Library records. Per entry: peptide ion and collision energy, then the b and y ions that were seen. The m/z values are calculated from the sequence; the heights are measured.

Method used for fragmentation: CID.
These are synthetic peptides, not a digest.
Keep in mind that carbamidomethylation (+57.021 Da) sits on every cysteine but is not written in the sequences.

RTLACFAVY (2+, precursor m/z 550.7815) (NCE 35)
182.0812 ... 200 [y1]
258.1561 ... 1 [b2]
281.1496 ... 71 [y2]
301.6576 ... 1 [b5++]
352.1867 ... 6 [y3]
371.2401 ... 9 [b3]
375.1918 ... 5 [b6++]
410.7104 ... 182 [b7++]
442.2773 ... 11 [b4]
460.2446 ... 1000 [b8++]
499.2551 ... 17 [y4]
602.3079 ... 28 [b5]
659.2858 ... 4 [y5]
730.3229 ... 5 [y6]
749.3763 ... 24 [b6]
820.4134 ... 217 [b7]
919.4818 ... 508 [b8]

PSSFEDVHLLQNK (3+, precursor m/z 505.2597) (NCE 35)
147.1128 ... 2 [y1]
185.0921 ... 38 [b2]
195.1108 ... 1 [y3++]
261.1557 ... 44 [y2]
272.1241 ... 10 [b3]
308.1949 ... 1 [y5++]
376.7243 ... 149 [y6++]
389.2143 ... 24 [y3]
419.1925 ... 9 [b4]
426.2585 ... 1000 [y7++]
450.1983 ... 114 [b8++]
483.7720 ... 33 [y8++]
548.2351 ... 69 [b5]
548.2933 ... 69 [y9++]
563.2824 ... 12 [b10++]
615.3824 ... 192 [y5]
621.8275 ... 55 [y10++]
627.3117 ... 41 [b11++]
663.2620 ... 364 [b6]
665.3435 ... 546 [y11++]
684.3331 ... 30 [b12++]
708.8595 ... 500 [y12++]
752.4413 ... 44 [y6]
762.3304 ... 23 [b7]
851.5098 ... 11 [y7]
899.3893 ... 8 [b8]
966.5367 ... 10 [y8]
1012.4734 ... 2 [b9]
1095.5793 ... 6 [y9]
1125.5575 ... 3 [b10]
1242.6477 ... 1 [y10]
1253.6161 ... 1 [b11]

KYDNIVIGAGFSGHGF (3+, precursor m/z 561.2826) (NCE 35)
166.0863 ... 32 [y1]
204.0999 ... 1 [b3++]
209.0977 ... 4 [y4++]
223.1077 ... 24 [y2]
252.6137 ... 5 [y5++]
261.1214 ... 4 [b4++]
292.1656 ... 6 [b2]
317.6634 ... 20 [b5++]
326.1479 ... 123 [y6++]
354.6586 ... 93 [y7++]
360.1666 ... 38 [y3]
367.1976 ... 268 [b6++]
390.1772 ... 111 [y8++]
407.1925 ... 11 [b3]
417.1881 ... 473 [y4]
418.6879 ... 415 [y9++]
423.7396 ... 147 [b7++]
452.2504 ... 198 [b8++]
487.7689 ... 468 [b9++]
504.2201 ... 460 [y5]
516.2797 ... 519 [b10++]
521.2354 ... 30 [b4]
524.7642 ... 45 [y11++]
581.3062 ... 123 [y12++]
589.8138 ... 227 [b11++]
633.3299 ... 1000 [b12++]
634.3195 ... 385 [b5]
638.3276 ... 8 [y13++]
651.2885 ... 473 [y6]
661.8406 ... 45 [b13++]
695.8411 ... 14 [y14++]
708.3100 ... 931 [y7]
730.3701 ... 202 [b14++]
733.3879 ... 464 [b6]
758.8808 ... 165 [b15++]
779.3471 ... 145 [y8]
836.3686 ... 369 [y9]
846.4720 ... 298 [b7]
903.4935 ... 144 [b8]
949.4526 ... 181 [y10]
974.5306 ... 74 [b9]
1031.5520 ... 73 [b10]
1048.5210 ... 7 [y11]
1161.6051 ... 1 [y12]
1178.6205 ... 1 [b11]

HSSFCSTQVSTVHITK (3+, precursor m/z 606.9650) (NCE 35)
225.0982 ... 35 [b2]
230.1030 ... 42 [b4++]
248.1605 ... 89 [y2]
249.6554 ... 3 [y4++]
299.1896 ... 57 [y5++]
310.1183 ... 57 [b5++]
312.1302 ... 22 [b3]
349.7134 ... 29 [y6++]
353.6343 ... 8 [b6++]
361.2445 ... 119 [y3]
393.2294 ... 163 [y7++]
404.1581 ... 49 [b7++]
442.7636 ... 150 [y8++]
459.1987 ... 175 [b4]
468.1874 ... 70 [b8++]
498.3035 ... 372 [y4]
506.7929 ... 66 [y9++]
517.7216 ... 218 [b9++]
557.3168 ... 51 [y10++]
561.2377 ... 84 [b10++]
597.3719 ... 191 [y5]
600.8328 ... 123 [y11++]
619.2293 ... 161 [b5]
680.8481 ... 27 [y12++]
698.4196 ... 304 [y6]
706.2614 ... 148 [b6]
729.8251 ... 203 [b13++]
754.3823 ... 17 [y13++]
785.4516 ... 1000 [y7]
786.3672 ... 541 [b14++]
797.8983 ... 114 [y14++]
807.3090 ... 73 [b7]
836.8911 ... 174 [b15++]
841.4143 ... 269 [y15++]
884.5200 ... 602 [y8]
935.3676 ... 293 [b8]
1012.5786 ... 104 [y9]
1034.4360 ... 76 [b9]
1113.6262 ... 12 [y10]
1121.4680 ... 1 [b10]
1200.6583 ... 10 [y11]
1222.5157 ... 12 [b11]
1321.5841 ... 18 [b12]

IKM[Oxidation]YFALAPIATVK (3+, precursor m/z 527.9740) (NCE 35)
174.1181 ... 9 [y3++]
195.1145 ... 1 [b3++]
242.1863 ... 8 [b2]
246.1812 ... 6 [y2]
266.1787 ... 3 [y5++]
314.7050 ... 374 [y6++]
347.2289 ... 14 [y3]
350.1804 ... 133 [b5++]
350.2236 ... 133 [y7++]
385.6989 ... 58 [b6++]
389.2217 ... 11 [b3]
406.7657 ... 51 [y8++]
418.2660 ... 33 [y4]
442.2409 ... 173 [b7++]
442.2842 ... 173 [y9++]
477.7595 ... 536 [b8++]
531.3501 ... 6 [y5]
552.2850 ... 20 [b4]
582.8279 ... 10 [b10++]
597.3501 ... 8 [y11++]
618.3465 ... 14 [b11++]
628.4028 ... 1000 [y6]
668.8703 ... 14 [b12++]
670.8678 ... 13 [y12++]
699.3535 ... 191 [b5]
699.4399 ... 191 [y7]
718.4045 ... 18 [b13++]
734.9153 ... 15 [y13++]
770.3906 ... 82 [b6]
812.5240 ... 56 [y8]
883.4746 ... 78 [b7]
883.5612 ... 78 [y9]
954.5117 ... 111 [b8]
1030.6295 ... 1 [y10]
1051.5645 ... 1 [b9]

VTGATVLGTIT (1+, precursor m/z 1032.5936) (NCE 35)
329.1819 ... 11 [b4]
334.1973 ... 2 [y3]
391.2187 ... 4 [y4]
430.2296 ... 15 [b5]
504.3028 ... 120 [y5]
529.2980 ... 91 [b6]
603.3712 ... 45 [y6]
642.3821 ... 169 [b7]
699.4036 ... 99 [b8]
704.4189 ... 46 [y7]
775.4560 ... 30 [y8]
800.4512 ... 271 [b9]
832.4775 ... 217 [y9]
913.5353 ... 1000 [b10]
933.5251 ... 24 [y10]